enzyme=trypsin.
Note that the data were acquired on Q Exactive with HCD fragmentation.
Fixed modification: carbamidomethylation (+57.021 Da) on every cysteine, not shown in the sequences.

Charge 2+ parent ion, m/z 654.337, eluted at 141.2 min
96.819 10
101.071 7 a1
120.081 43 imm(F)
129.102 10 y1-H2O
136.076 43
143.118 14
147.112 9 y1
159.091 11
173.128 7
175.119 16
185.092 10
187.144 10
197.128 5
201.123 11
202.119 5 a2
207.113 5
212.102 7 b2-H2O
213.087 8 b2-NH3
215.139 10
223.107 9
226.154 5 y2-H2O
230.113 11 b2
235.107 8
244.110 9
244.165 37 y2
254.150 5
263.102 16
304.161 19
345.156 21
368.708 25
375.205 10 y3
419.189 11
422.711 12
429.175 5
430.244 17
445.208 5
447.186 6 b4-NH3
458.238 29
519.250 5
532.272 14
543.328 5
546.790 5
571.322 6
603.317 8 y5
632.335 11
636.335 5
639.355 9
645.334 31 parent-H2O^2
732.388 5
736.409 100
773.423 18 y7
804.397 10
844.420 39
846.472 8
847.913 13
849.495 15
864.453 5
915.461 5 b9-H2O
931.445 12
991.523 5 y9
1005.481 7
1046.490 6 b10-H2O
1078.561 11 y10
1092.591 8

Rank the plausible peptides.
QTSFAGIEVMPK
P(correct): 0.99

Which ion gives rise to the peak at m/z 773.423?
The m/z 773.423 peak is y7, meaning the last 7 residues (GIEVMPK), charge 1+.

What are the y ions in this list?
y1, y2, y3, y5, y7, y9 and y10.